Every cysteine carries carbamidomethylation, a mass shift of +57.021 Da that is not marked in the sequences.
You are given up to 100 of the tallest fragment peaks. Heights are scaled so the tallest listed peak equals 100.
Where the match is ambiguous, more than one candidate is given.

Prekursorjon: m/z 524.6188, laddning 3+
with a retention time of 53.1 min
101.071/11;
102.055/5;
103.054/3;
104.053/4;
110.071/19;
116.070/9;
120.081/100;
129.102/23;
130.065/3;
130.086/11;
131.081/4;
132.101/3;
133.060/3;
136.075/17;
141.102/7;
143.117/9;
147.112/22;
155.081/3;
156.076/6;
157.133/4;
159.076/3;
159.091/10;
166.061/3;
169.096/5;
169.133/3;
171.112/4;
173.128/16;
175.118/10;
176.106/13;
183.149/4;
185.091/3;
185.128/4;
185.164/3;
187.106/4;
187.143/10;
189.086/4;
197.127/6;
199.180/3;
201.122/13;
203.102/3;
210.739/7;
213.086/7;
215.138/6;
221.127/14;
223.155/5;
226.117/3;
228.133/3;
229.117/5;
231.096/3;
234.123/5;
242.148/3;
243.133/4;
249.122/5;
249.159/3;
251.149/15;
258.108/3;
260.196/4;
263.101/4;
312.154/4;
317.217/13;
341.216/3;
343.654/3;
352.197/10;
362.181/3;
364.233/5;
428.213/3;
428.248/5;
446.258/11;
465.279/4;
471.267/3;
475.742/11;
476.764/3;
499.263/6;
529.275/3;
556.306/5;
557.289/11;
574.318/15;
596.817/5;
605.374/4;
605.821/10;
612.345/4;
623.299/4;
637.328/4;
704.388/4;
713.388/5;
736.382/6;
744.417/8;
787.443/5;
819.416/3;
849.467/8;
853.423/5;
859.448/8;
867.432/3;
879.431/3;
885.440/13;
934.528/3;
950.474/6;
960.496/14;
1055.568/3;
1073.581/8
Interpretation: FTLHLTDGLQEGLK, probability 0.99
Modifications: none
Theoretical neutral mass: 1570.8355 Da
Error: -0.6 ppm
Matched intensity: 60%
Bond coverage: 12 of 13
Protein: LOW QUALITY PROTEIN: dynein heavy chain 8, axonemal-like (LOC116303772, A0A6P8ISM8)
Observed mass: 1570.835 Da
Peptide ends: one end was not made by the enzyme
Fragment annotation: y1 (147.11), y2 (260.20), y3 (317.22), y4 (446.26), y5 (574.32), y7 (744.42), y8 (859.45), y9 (960.50), y10 (1073.58), y11^2 (605.82), b2 (249.12), b4 (499.26), b5 (612.35), b6 (713.39), b8 (885.44), y1-H2O (129.10), y1-NH3 (130.09), y4-H2O (428.25), y5-H2O (556.31), y5-NH3 (557.29), y10-H2O (1055.57), y11-H2O^2 (596.82), b8-H2O (867.43), a2 (221.13), a4 (471.27), GL-CO internal (143.12), GL internal (171.11), TL-CO internal (187.14), TL-H2O internal (197.13), TL internal (215.14), LH-CO internal (223.16), LQ internal (242.15), LH internal (251.15), QE internal (258.11), TLH internal (352.20), LHL internal (364.23), GLQE internal (428.21), TLHL internal (465.28), imm. Q (101.07), imm. E (102.06), imm. H (110.07), imm. F (120.08)

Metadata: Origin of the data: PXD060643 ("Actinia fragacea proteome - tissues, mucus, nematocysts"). The specimen is from Actinia fragacea. Recorded for this sample: extract: SDT buffer protein extract, trypsin digest. Proteins were cut into peptides with trypsin. MS/MS on Q Exactive HF, fragmentation by HCD.